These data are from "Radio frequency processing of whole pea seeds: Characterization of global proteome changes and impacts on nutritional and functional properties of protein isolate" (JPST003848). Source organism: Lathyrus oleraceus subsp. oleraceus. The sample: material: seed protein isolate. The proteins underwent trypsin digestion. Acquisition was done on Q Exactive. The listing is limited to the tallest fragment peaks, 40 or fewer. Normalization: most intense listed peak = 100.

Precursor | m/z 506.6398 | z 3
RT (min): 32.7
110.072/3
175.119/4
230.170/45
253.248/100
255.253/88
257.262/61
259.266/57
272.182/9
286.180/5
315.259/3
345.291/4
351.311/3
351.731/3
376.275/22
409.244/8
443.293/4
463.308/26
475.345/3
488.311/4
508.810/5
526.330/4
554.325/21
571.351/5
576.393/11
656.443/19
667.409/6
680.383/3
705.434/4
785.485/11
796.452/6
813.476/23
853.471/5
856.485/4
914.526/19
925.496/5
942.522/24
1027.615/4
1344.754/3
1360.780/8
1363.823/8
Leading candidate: [TMT6plex]-RGQIEELSK[TMT6plex]
Chance of being right: 99%
Other contenders: -
Modified residues: a TMT 6/10/11-plex tag on the N-terminus and a TMT 6/10/11-plex tag on K9 | Formula: C60[13C]8H118N16[15N]2O20 | Calculated mass: 1516.8979 Da | Specificity: one end was not made by the enzyme | Order not shown by the fragments: R1-G2, I4-E5
Fragment matches: 230.170 is whole tag, 463.308 is y2, 942.522 is b6, 813.476 is b5, 376.275 is y1, 554.325 is b3-NH3, 914.526 is a6, 576.393 is y3, 785.485 is a5, 667.409 is b4-NH3, 796.452 is b5-NH3, 925.496 is b6-NH3, 286.180 is b3 2+, 571.351 is b3, 705.434 is y4, 443.293 is b2